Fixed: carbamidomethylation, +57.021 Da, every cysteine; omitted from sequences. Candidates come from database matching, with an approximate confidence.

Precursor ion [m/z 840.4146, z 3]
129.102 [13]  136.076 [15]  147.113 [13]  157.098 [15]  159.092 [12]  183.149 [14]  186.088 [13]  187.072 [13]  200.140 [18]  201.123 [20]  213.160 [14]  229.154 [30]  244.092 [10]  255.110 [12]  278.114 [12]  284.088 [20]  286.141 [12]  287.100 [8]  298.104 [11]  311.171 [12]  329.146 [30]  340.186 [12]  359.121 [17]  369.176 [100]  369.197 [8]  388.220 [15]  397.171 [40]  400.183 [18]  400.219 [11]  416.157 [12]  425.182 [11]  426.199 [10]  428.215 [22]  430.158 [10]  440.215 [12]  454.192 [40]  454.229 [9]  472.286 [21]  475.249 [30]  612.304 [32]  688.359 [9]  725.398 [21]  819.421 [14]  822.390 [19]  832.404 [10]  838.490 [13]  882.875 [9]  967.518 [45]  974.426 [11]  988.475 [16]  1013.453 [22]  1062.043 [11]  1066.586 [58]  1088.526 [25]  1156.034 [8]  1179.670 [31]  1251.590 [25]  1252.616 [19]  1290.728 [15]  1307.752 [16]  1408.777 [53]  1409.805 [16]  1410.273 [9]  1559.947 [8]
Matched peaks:
mz,ion
147.113,y1
388.220,y4
475.249,y5
612.304,y6
725.398,y7
967.518,y9
1066.586,y10
1179.670,y11
1408.777,y13
1062.043,y20(2+)
284.088,b3
397.171,b4
454.192,b5
129.102,y1-H2O
157.098,y3-H2O(2+)
369.176,a4
426.199,a5
286.141,GDI internal
329.146,SGPS internal
359.121,NED internal
430.158,ANED internal
Best hit: [Gln->pyro-Glu]-QGDIGEANEDVTQIVEILHSGPSK, very strong
Modified residues: cyclisation to pyroglutamate on the N-terminus; Elemental formula: C107H171N29O41; Precursor error: +1.3 ppm; Residues the ladder does not order: Q1-D3, E6-V11, T12-Q13, E16-I17, G21-S23

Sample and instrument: The specimen is from Homo sapiens. Sample conditions: clinical group: histologically normal; time: adult; material: monocytes; extract: basic reversed-phase peptide fractionation; method: basic reversed-phase fractionation, LTQ Orbitrap Elite; fraction: 11. Fragmentation method: HCD.